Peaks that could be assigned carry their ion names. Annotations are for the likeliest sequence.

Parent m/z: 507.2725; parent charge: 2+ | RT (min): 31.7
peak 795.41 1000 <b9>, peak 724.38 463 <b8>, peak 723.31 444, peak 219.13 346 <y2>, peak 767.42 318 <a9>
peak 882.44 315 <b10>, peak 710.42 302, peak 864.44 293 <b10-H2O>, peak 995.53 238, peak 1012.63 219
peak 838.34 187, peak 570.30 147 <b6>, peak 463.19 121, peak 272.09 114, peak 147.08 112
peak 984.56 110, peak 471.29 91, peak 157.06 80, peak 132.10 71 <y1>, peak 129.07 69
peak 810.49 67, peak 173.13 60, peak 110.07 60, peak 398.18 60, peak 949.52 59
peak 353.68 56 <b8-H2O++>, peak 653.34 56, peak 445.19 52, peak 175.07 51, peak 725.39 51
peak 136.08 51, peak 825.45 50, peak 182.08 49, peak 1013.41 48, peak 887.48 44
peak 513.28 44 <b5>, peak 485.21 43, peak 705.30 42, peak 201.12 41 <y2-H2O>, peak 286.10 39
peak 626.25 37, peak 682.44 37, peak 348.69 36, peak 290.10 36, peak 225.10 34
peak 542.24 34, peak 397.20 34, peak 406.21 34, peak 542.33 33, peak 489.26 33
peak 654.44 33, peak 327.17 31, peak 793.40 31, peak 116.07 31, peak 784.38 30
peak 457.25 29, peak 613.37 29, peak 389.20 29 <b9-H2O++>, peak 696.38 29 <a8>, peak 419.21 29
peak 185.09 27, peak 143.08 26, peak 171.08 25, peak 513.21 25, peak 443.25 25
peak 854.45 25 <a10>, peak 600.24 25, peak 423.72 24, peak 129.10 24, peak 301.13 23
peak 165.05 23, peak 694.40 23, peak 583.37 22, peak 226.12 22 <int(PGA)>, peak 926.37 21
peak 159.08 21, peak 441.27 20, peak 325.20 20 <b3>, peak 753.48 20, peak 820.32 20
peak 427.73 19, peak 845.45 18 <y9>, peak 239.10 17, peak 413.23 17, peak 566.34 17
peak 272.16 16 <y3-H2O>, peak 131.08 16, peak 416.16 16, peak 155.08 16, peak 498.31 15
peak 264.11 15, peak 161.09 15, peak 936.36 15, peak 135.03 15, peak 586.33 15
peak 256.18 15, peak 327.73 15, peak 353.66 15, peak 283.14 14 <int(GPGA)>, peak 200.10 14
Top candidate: APRSTGPGASL
Estimated confidence: near certain
Formula: C42H72N14O15
Precursor error: +0.3 ppm
Explained intensity: 44%
Cleavages seen: 7 of 10
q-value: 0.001
Taxon: Homo sapiens
Stretches of unproven order: A1-P2, S4-T5, P7-G8
Looks chimeric with: SSDPYHSGY, charge 2, m/z 506.70; its peaks: b2 175.07 | y1 182.08 | y2 239.10 | b3 290.10 | y4 463.19 | y5 626.25 | y6 723.31 | y7 838.34

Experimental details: The sample comes from Homo sapiens. Recorded for this sample: material: primary tumor tissue (colon); clinical group: colorectal adenocarcinoma; extract: HLA class I peptides (W6/32 immunoprecipitation). Enzyme field: none; sample not digested. The peptides were measured on Orbitrap Ascend.